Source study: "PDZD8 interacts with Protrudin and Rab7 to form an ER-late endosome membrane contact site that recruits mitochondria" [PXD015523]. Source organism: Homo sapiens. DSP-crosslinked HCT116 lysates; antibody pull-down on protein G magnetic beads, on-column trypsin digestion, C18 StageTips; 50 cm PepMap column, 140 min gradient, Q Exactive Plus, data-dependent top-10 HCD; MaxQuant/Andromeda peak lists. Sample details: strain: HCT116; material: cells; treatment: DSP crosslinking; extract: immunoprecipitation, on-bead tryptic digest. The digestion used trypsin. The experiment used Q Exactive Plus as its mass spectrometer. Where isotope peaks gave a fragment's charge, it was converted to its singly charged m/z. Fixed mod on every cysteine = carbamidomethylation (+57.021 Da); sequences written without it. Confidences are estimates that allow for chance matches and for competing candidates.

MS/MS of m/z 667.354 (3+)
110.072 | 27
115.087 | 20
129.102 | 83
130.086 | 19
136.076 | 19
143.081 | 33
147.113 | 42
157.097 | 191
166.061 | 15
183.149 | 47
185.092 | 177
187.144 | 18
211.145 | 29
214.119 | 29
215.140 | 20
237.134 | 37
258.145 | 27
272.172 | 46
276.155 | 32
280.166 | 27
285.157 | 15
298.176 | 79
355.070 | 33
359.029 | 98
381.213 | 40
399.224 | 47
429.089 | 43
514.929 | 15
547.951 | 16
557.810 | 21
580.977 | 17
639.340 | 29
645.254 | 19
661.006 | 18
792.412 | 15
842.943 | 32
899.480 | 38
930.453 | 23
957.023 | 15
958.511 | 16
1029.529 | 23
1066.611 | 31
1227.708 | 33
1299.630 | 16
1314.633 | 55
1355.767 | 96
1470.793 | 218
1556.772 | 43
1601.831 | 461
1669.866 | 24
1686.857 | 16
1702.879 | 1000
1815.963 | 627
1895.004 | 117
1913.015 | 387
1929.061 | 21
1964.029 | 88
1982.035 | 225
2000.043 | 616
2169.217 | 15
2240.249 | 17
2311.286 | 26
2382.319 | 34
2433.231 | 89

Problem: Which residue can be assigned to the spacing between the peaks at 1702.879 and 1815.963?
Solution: The spacing comes out at 113.084. That corresponds to leucine or isoleucine (L/I), residue mass 113.084.

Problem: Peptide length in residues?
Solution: 17 residues.

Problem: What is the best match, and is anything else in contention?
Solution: {"SPLTMDQIRPNTELKEK": "almost certain"}

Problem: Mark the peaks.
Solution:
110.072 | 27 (n/a)
115.087 | 20 (n/a)
129.102 | 83 (y(1)-H2O)
130.086 | 19 (y(1)-NH3)
136.076 | 19 (n/a)
143.081 | 33 (n/a)
147.113 | 42 (y(1))
157.097 | 191 (a(2))
166.061 | 15 (n/a)
183.149 | 47 (int. PL-CO)
185.092 | 177 (b(2))
187.144 | 18 (int. LT-CO)
211.145 | 29 (int. PL)
214.119 | 29 (n/a)
215.140 | 20 (int. LT)
237.134 | 37 (n/a)
258.145 | 27 (y(2)-H2O)
272.172 | 46 (n/a)
276.155 | 32 (y(2))
280.166 | 27 (b(3)-H2O)
285.157 | 15 (n/a)
298.176 | 79 (b(3))
355.070 | 33 (n/a)
359.029 | 98 (n/a)
381.213 | 40 (b(4)-H2O)
399.224 | 47 (b(4))
429.089 | 43 (n/a)
514.929 | 15 (n/a)
547.951 | 16 (n/a)
557.810 | 21 (y(9)++)
580.977 | 17 (n/a)
639.340 | 29 (n/a)
645.254 | 19 (n/a)
661.006 | 18 (n/a)
792.412 | 15 (y(13)-H2O++)
842.943 | 32 (y(14)-H2O++)
899.480 | 38 (y(15)-H2O++)
930.453 | 23 (n/a)
957.023 | 15 (n/a)
958.511 | 16 (y(8))
1029.529 | 23 (n/a)
1066.611 | 31 (n/a)
1227.708 | 33 (y(10))
1299.630 | 16 (n/a)
1314.633 | 55 (n/a)
1355.767 | 96 (y(11))
1470.793 | 218 (y(12))
1556.772 | 43 (n/a)
1601.831 | 461 (y(13))
1669.866 | 24 (n/a)
1686.857 | 16 (n/a)
1702.879 | 1000 (y(14))
1815.963 | 627 (y(15))
1895.004 | 117 (y(16)-H2O)
1913.015 | 387 (y(16))
1929.061 | 21 (n/a)
1964.029 | 88 (n/a)
1982.035 | 225 (n/a)
2000.043 | 616 (prec)
2169.217 | 15 (n/a)
2240.249 | 17 (n/a)
2311.286 | 26 (n/a)
2382.319 | 34 (n/a)
2433.231 | 89 (n/a)

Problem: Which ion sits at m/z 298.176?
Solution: m/z: 298.176 | Ion: b(3) | Description: the first 3 residues (SPL), charge 1+